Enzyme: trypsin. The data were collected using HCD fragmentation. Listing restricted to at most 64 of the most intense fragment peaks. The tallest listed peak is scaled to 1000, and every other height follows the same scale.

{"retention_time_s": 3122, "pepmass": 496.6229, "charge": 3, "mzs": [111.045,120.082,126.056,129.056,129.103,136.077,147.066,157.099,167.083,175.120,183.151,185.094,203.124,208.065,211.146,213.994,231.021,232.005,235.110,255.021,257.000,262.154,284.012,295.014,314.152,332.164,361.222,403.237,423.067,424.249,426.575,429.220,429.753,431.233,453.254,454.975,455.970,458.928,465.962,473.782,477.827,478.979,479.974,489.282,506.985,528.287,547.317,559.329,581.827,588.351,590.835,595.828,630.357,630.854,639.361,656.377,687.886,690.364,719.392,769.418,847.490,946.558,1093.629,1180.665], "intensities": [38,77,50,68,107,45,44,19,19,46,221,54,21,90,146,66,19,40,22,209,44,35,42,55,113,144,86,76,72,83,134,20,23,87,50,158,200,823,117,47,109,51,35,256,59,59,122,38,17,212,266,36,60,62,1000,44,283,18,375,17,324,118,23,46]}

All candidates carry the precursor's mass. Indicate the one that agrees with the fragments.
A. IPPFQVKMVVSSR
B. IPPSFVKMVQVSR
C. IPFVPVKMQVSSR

Answer: B

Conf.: firm
Peak assignments: 175.12 y(1), 262.15 y(2), 361.22 y(3), 489.28 y(4), 588.35 y(5), 719.39 y(6), 847.49 y(7), 424.25 y(7)++, 946.56 y(8), 473.78 y(8)++, 1093.63 y(9), 547.32 y(9)++, 1180.67 y(10), 590.84 y(10)++, 639.36 y(11)++, 426.58 y(11)+++, 687.89 y(12)++, 458.93 y(12)+++, 211.15 b(2), 581.83 y(10)-H2O++, 630.36 y(11)-H2O++, 630.85 y(11)-NH3++, 183.15 a(2), 157.10 internal PS-CO, 167.08 internal PS-H2O, 185.09 internal PS, 235.11 internal SF, 314.15 internal PSF-H2O, 332.16 internal PSF, 429.22 internal PPSF, 431.23 internal PSFV, 528.29 internal PPSFV, 559.33 internal PSFVK, 656.38 internal PPSFVK, 120.08 imm. F